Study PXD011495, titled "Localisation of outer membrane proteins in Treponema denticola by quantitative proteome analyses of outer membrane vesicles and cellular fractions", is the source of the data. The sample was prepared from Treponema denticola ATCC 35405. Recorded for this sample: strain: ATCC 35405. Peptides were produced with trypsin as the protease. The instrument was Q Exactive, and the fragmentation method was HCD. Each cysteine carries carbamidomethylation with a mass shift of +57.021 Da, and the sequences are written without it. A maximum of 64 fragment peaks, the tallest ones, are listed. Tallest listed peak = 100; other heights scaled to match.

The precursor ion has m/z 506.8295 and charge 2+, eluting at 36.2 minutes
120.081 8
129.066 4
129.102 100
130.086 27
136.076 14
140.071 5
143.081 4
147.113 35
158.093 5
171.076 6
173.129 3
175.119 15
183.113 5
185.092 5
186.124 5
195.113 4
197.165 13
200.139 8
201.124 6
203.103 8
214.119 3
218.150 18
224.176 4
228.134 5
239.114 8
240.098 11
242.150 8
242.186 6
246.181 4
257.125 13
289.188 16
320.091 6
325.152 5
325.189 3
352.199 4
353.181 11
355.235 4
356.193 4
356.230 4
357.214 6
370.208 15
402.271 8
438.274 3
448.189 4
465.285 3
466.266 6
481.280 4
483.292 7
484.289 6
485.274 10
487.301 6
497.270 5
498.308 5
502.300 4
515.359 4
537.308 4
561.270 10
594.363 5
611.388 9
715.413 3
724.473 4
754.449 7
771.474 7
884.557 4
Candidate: KIQQLIAAK
Conf.: 99%
Molecular formula: C46H85N13O12 | Calculated mass: 1011.6441 Da | Precursor mass error: +0.4 ppm | Share of listed intensity explained: 54% | Backbone bonds with an ion: 7 of 8 | Protein match: Acyl carrier protein (acpP, Q73NX6)
Marked peaks: y1-H2O 129.102, y1-NH3 130.086, y1 147.113, y2-H2O 200.139, y2-NH3 201.124, y2 218.150, b2-H2O 224.176, b2 242.186, y3 289.188, internal QLI 355.235, internal IQQ 370.208, y4 402.271, b4-NH3 481.280, internal IQQL 483.292, b4 498.308, y5 515.359, b5-NH3 594.363, b5 611.388, b6 724.473, y7-NH3 754.449, y7 771.474, y8 884.557